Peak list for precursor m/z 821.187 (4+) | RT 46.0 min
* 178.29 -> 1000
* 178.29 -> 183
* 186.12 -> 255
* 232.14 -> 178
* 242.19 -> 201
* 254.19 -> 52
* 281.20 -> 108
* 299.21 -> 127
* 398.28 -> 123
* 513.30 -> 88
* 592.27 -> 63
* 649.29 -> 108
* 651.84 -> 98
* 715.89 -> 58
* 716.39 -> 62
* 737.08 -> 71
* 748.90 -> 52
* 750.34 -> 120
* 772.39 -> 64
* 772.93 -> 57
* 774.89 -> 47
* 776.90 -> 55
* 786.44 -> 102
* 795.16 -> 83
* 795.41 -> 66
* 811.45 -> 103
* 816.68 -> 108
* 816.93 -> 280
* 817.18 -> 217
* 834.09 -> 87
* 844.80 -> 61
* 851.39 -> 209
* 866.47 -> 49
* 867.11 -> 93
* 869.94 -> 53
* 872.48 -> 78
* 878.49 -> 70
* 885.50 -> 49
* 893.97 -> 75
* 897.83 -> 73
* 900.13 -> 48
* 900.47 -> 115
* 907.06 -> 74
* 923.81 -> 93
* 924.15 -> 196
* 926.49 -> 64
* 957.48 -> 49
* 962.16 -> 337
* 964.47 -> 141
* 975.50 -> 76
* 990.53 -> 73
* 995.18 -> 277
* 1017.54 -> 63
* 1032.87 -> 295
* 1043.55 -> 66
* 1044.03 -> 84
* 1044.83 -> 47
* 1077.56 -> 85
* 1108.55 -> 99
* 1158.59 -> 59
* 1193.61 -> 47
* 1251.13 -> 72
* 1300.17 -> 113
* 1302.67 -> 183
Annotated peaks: 232.14 (y2 +GR), 592.27 (y6), 649.29 (y7 +G), 750.34 (y8 +T), 851.39 (y9 +T), 964.47 (y10 +L), 1077.56 (y11 +L), 1302.67 (y13 +PQ), 651.84 (y13++), 715.89 (y14++ +K), 893.97 (y17++ +NEI), 975.50 (y18++ +Y), 1044.03 (y19++ +H), 1108.55 (y20++ +E), 1193.61 (y22++ +AV), 834.09 (y23+++ +N), 1300.17 (y24++ +V), 867.11 (y24+++), 900.13 (y25+++ +V), 923.81 (y26+++ +A), 962.16 (y27+++ +D), 995.18 (y28+++ +V), 1032.87 (y29+++ +L), 186.12 (b2 +GK), 299.21 (b3 +L), 398.28 (b4 +V), 513.30 (b5 +D), 869.94 (b16++), 926.49 (b17++ +I), 990.53 (b18++ +K), 844.80 (b23+++), 878.49 (b24+++ +T), 1017.54 (b29+++), 281.20 (b3-H2O), 816.68 (p-H2O++++), 816.93 (p-NH3++++), 242.19 (internal KL), 716.39 (y14++ isotope), 817.18 (p-NH3++++ isotope), 900.47 (y25+++ isotope), 924.15 (y26+++ isotope)
Best candidate: GKLVDAVVNAVEHYNEIKPQLLTTGGTSDGR, high
Elemental formula: C142H233N41O48
Explained intensity: 67%
Protein match: Succinyl-diaminopimelate desuccinylase (dapE, Q8XBE0)
Taxon: Escherichia coli
Order taken from the database: G1-K2, A10-V11, N15-E16, P19-Q20, G26-D29, G30-R31

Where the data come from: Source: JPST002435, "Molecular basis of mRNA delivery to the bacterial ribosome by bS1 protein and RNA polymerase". Biological source: Escherichia coli. Sample details: fraction: peptide SEC fraction 6. Digestion was done with trypsin. Instrument: Orbitrap Fusion Lumos; fragmentation: HCD.